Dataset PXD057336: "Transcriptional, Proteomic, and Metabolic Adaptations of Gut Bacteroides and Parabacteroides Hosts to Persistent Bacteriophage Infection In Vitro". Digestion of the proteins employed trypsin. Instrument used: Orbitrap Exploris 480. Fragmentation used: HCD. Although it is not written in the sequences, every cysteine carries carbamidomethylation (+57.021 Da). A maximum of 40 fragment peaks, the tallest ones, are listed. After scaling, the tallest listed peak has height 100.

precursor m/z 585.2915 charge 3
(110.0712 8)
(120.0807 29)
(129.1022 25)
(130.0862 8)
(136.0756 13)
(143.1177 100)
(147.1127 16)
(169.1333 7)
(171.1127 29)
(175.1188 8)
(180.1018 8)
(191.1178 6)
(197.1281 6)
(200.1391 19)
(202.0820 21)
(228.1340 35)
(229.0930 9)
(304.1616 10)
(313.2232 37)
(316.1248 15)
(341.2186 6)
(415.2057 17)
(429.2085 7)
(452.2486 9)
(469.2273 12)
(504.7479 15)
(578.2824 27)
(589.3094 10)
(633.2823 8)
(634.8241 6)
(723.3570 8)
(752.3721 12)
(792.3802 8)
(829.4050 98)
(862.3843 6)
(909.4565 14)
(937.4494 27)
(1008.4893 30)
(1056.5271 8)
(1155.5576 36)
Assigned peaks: {"H immonium": 110.07, "F immonium": 120.08, "y1-H2O": 129.10, "y1-NH3": 130.09, "Y immonium": 136.08, "a2": 143.12, "y1": 147.11, "b2": 171.11, "int. SN": 202.08, "int. NN": 229.09, "int. SNN": 316.12, "int. LSNN": 429.21, "y4": 452.25, "y8++": 469.23, "y9++": 504.75, "y10++": 578.28, "y5": 589.31, "y11++": 634.82, "y6": 752.37, "y14++": 792.38, "y8": 937.45, "y9": 1008.49, "y10": 1155.56}
Top candidate: GLSNNIFAGQYHSAFK
Certainty: 99%
Modified residues: none
Molecular formula: C80H116N22O23
Calculated mass: 1752.8584 Da
Mass error: -3.2 ppm
Bond coverage: 9 of 15
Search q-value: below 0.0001
Measured neutral mass: 1752.853 Da
Probable second peptide in the scan: IGGIPVVDDER [z=2] - y1 175.12, b3 228.13, y2 304.16, b4 341.22, y5 633.28, y7 829.41, y10 1056.53